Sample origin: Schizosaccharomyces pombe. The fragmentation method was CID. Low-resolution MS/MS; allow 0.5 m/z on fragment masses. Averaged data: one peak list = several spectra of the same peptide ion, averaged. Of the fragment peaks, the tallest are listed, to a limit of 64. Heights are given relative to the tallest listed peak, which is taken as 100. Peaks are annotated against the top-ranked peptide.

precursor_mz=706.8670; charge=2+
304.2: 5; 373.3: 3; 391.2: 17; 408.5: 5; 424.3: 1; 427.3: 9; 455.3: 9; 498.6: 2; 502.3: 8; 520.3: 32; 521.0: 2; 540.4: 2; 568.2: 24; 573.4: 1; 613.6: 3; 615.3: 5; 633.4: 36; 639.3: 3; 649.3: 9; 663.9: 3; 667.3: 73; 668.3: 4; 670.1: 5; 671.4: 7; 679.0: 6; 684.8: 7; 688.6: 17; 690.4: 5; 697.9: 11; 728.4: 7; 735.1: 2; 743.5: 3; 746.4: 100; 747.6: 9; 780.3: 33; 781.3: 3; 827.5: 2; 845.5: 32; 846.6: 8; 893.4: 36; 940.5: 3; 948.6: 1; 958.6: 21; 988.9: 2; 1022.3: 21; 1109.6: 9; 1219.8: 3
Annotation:
ion	m/z
y_2	304.2
y_3	391.2
y_4	520.3
y_5	633.4
y_6	746.4
y_7	845.5
y_8	958.6
b_4	455.3
b_5	568.2
b_6	667.3
b_7	780.3
b_8	893.4
b_9	1022.3
b_10	1109.6
y_3-H2O	373.3
y_4-H2O	502.3
y_5-H2O	615.3
y_6-H2O	728.4
y_7-H2O	827.5
y_8-H2O	940.5
b_6-H2O	649.3
a_4	427.3
a_5	540.4
a_6	639.3
precursor-H2O²⁺	697.9
b_6 13C	668.3
y_6 13C	747.6
b_7 13C	781.3
y_7 13C	846.6
Best hit: E[-18.0106]DDILVLLESER
Estimated confidence: confident, 99%
Could also be: -
Modifications: cyclisation to pyroglutamate on E1 | Formula: C61H101N15O23 | Bonds covered: 7 of 11